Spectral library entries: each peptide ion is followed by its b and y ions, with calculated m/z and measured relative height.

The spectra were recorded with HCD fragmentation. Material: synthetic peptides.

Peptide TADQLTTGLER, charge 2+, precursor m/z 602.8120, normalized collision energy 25
-----
(173.092 33) [b2]
(175.119 5) [y1]
(288.119 17) [b3]
(304.162 7) [y2]
(338.685 1) [y6(2+)]
(395.227 1) [y7(2+)]
(416.178 20) [b4]
(417.246 4) [y3]
(459.256 4) [y8(2+)]
(474.267 21) [y4]
(516.770 14) [y9(2+)]
(529.262 21) [b5]
(552.288 3) [y10(2+)]
(575.315 41) [y5]
(630.309 5) [b6]
(676.362 100) [y6]
(731.357 2) [b7]
(788.378 1) [b8]
(789.446 47) [y7]
(901.463 1) [b9]
(917.505 15) [y8]
(1030.505 1) [b10]
(1032.532 34) [y9]
(1103.569 1) [y10]
-----

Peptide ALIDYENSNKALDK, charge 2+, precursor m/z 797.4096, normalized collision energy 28
-----
(147.113 20) [y1]
(185.128 55) [b2]
(262.140 35) [y2]
(298.213 14) [b3]
(375.224 14) [y3]
(413.239 23) [b4]
(445.241 1) [y8(2+)]
(446.261 19) [y4]
(509.762 2) [y9(2+)]
(574.356 5) [y5]
(574.783 2) [b10(2+)]
(576.303 7) [b5]
(591.293 33) [y10(2+)]
(610.301 1) [b11(2+)]
(648.807 45) [y11(2+)]
(688.399 7) [y6]
(705.345 100) [b6]
(705.349 100) [y12(2+)]
(724.357 1) [b13(2+)]
(761.891 16) [y13(2+)]
(775.431 16) [y7]
(819.388 1) [b7]
(889.474 33) [y8]
(906.420 2) [b8]
(1018.516 35) [y9]
(1020.463 1) [b9]
(1148.558 5) [b10]
(1181.580 28) [y10]
(1219.595 8) [b11]
(1296.607 47) [y11]
(1332.679 9) [b12]
(1409.691 12) [y12]
(1447.706 8) [b13]
-----

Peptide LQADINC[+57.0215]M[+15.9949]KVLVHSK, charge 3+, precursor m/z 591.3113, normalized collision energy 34
-----
(147.113 41) [y1]
(234.145 76) [y2]
(242.150 90) [b2]
(313.187 12) [b3]
(371.204 100) [y3]
(428.214 5) [b4]
(470.272 33) [y4]
(559.296 28) [y9(2+)]
(583.356 50) [y5]
(616.318 38) [y10(2+)]
(655.341 8) [b6]
(672.860 26) [y11(2+)]
(682.425 39) [y6]
(701.365 5) [b12(2+)]
(730.373 25) [y12(2+)]
(765.892 73) [y13(2+)]
(810.520 18) [y7]
(813.411 7) [b14(2+)]
(957.555 12) [y8]
(1117.586 7) [y9]
(1231.629 7) [y10]
-----

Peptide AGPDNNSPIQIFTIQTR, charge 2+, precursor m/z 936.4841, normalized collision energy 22
-----
(175.119 11) [y1]
(226.119 1) [b3]
(276.167 17) [y2]
(341.146 8) [b4]
(404.225 87) [y3]
(455.188 11) [b5]
(517.309 23) [y4]
(569.231 16) [b6]
(608.856 4) [y10(2+)]
(618.357 45) [y5]
(652.372 2) [y11(2+)]
(656.263 27) [b7]
(753.316 1) [b8]
(765.425 76) [y6]
(766.415 24) [y13(2+)]
(866.400 16) [b9]
(872.455 98) [y15(2+)]
(878.509 32) [y7]
(900.966 15) [y16(2+)]
(994.459 12) [b10]
(1006.568 32) [y8]
(1107.543 31) [b11]
(1119.652 3) [y9]
(1216.705 100) [y10]
(1254.611 16) [b12]
(1303.737 37) [y11]
(1355.659 7) [b13]
(1417.780 16) [y12]
(1468.743 23) [b14]
(1531.823 8) [y13]
(1596.802 6) [b15]
(1646.850 2) [y14]
(1697.849 4) [b16]
-----

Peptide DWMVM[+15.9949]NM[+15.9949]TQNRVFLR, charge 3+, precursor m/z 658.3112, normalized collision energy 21
-----
(175.119 3) [y1]
(302.114 56) [b2]
(433.154 20) [b3]
(532.222 5) [b4]
(590.816 5) [y9(2+)]
(647.838 16) [y10(2+)]
(721.356 67) [y11(2+)]
(770.890 77) [y12(2+)]
(836.410 100) [y13(2+)]
-----

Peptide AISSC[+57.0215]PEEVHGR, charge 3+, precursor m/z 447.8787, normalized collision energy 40
-----
(175.119 54) [y1]
(185.128 18) [b2]
(232.140 19) [y2]
(369.199 31) [y3]
(412.206 32) [y7(2+)]
(468.268 25) [y4]
(492.222 10) [y8(2+)]
(597.310 33) [y5]
(726.353 29) [y6]
(823.406 100) [y7]
(983.436 10) [y8]
-----

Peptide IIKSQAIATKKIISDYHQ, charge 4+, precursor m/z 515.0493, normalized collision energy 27
-----
(147.076 28) [y1]
(227.175 19) [b2]
(284.135 8) [y2]
(285.684 2) [b5(2+)]
(321.203 10) [b6(2+)]
(325.132 1) [y5(2+)]
(355.270 1) [b3]
(377.745 4) [b7(2+)]
(381.674 2) [y6(2+)]
(394.924 1) [b11(3+)]
(411.559 2) [y10(3+)]
(413.263 1) [b8(2+)]
(432.618 1) [b12(3+)]
(435.238 8) [y11(3+)]
(442.302 1) [b4]
(447.199 20) [y3]
(472.933 7) [y12(3+)]
(496.612 2) [y13(3+)]
(502.264 7) [y8(2+)]
(537.666 6) [b15(3+)]
(539.298 1) [y14(3+)]
(562.226 4) [y4]
(566.311 5) [y9(2+)]
(568.309 11) [y15(3+)]
(570.361 3) [b5]
(591.882 11) [b11(2+)]
(611.007 100) [y16(3+)]
(616.835 14) [y10(2+)]
(637.707 8) [b17(3+)]
(641.398 32) [b6]
(648.702 56) [y17(3+)]
(649.258 21) [y5]
(652.354 52) [y11(2+)]
(708.896 11) [y12(2+)]
(744.414 6) [y13(2+)]
(754.482 2) [b7]
(762.342 10) [y6]
(805.996 1) [b15(2+)]
(808.444 1) [y14(2+)]
(825.519 1) [b8]
(851.960 15) [y15(2+)]
(875.426 9) [y7]
(887.527 2) [b16(2+)]
(916.007 1) [y16(2+)]
(1003.521 3) [y8]
(1054.662 1) [b10]
-----

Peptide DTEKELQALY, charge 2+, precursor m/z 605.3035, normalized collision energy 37
-----
(182.081 100) [y1]
(217.082 21) [b2]
(295.165 28) [y2]
(346.124 9) [b3]
(422.706 12) [b7(2+)]
(458.225 6) [b8(2+)]
(474.219 17) [b4]
(603.262 55) [b5]
(716.346 56) [b6]
(844.405 23) [b7]
(915.442 33) [b8]
-----

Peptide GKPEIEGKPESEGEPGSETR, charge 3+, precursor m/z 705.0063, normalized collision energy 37
-----
(175.119 19) [y1]
(186.124 59) [b2]
(276.167 27) [y2]
(323.661 25) [y6(2+)]
(549.263 13) [y5]
(637.778 13) [y12(2+)]
(646.315 100) [y6]
(654.346 24) [b6]
(832.380 28) [y8]
(961.422 13) [y9]
(964.448 14) [y18(2+)]
(1048.454 22) [y10]
(1274.550 68) [y12]
-----

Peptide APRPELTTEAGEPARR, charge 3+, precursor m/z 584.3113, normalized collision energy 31
-----
(169.097 8) [b2]
(175.119 38) [y1]
(250.159 92) [y4(2+)]
(314.680 4) [y5(2+)]
(325.198 19) [b3]
(343.191 10) [y6(2+)]
(378.709 100) [y7(2+)]
(383.216 5) [b7(2+)]
(433.740 3) [b8(2+)]
(443.230 6) [y8(2+)]
(493.754 7) [y9(2+)]
(498.261 16) [b9(2+)]
(499.310 32) [y4]
(533.780 10) [b10(2+)]
(544.278 12) [y10(2+)]
(551.294 15) [b5]
(562.291 14) [b11(2+)]
(600.820 20) [y11(2+)]
(626.812 3) [b12(2+)]
(628.353 11) [y5]
(664.378 14) [b6]
(685.374 16) [y6]
(713.868 83) [y13(2+)]
(756.411 9) [y7]
(765.425 14) [b7]
(788.908 35) [b15(2+)]
(791.918 4) [y14(2+)]
(866.473 12) [b8]
(995.516 31) [b9]
(1066.553 4) [b10]
(1123.574 5) [b11]
(1252.617 23) [b12]
-----

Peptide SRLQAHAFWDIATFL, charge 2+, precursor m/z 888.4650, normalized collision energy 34
-----
(132.102 1) [y1]
(244.140 1) [b2]
(279.170 7) [y2]
(357.224 1) [b3]
(380.218 1) [y3]
(382.712 15) [b7(2+)]
(456.246 14) [b8(2+)]
(485.283 3) [b4]
(549.286 6) [b9(2+)]
(556.320 4) [b5]
(606.799 100) [b10(2+)]
(663.341 15) [b11(2+)]
(693.379 10) [b6]
(698.860 11) [b12(2+)]
(749.383 2) [b13(2+)]
(764.416 9) [b7]
(911.485 8) [b8]
(1097.564 2) [b9]
(1212.591 14) [b10]
(1325.675 2) [b11]
(1396.712 3) [b12]
-----

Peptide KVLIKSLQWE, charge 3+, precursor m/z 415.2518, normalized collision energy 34
-----
(148.060 100) [y1]
(228.171 10) [b2]
(334.140 14) [y2]
(335.237 2) [b6(2+)]
(341.255 18) [b3]
(391.779 4) [b7(2+)]
(454.339 23) [b4]
(455.808 2) [b8(2+)]
(582.434 3) [b5]
(669.466 2) [b6]
(910.608 2) [b8]
-----

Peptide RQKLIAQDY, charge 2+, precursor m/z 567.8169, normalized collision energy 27
-----
(182.081 14) [y1]
(285.167 3) [b2]
(297.108 21) [y2]
(320.219 1) [b5(2+)]
(355.737 2) [b6(2+)]
(413.262 7) [b3]
(419.767 21) [b7(2+)]
(425.167 11) [y3]
(477.280 100) [b8(2+)]
(496.204 9) [y4]
(526.346 14) [b4]
(609.288 3) [y5]
(639.430 51) [b5]
(710.467 31) [b6]
(722.372 2) [y6]
(838.526 21) [b7]
(850.467 2) [y7]
(953.553 5) [b8]
(978.525 1) [y8]
-----

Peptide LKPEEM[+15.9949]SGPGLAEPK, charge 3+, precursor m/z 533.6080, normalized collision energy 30
-----
(147.113 28) [y1]
(242.186 50) [b2]
(244.166 90) [y2]
(356.205 91) [y7(2+)]
(372.683 6) [b6(2+)]
(373.208 5) [y3]
(384.716 10) [y8(2+)]
(416.199 4) [b7(2+)]
(444.245 33) [y4]
(444.710 7) [b8(2+)]
(501.750 5) [y10(2+)]
(521.747 5) [b10(2+)]
(557.329 11) [y5]
(566.271 4) [y11(2+)]
(597.324 6) [b5]
(614.351 50) [y6]
(679.319 100) [y13(2+)]
(711.404 99) [y7]
(743.366 21) [y14(2+)]
(744.360 10) [b6]
(768.425 30) [y8]
(831.392 5) [b7]
(855.457 25) [y9]
(888.413 20) [b8]
(1002.492 4) [y10]
(1042.487 4) [b10]
(1131.535 6) [y11]
-----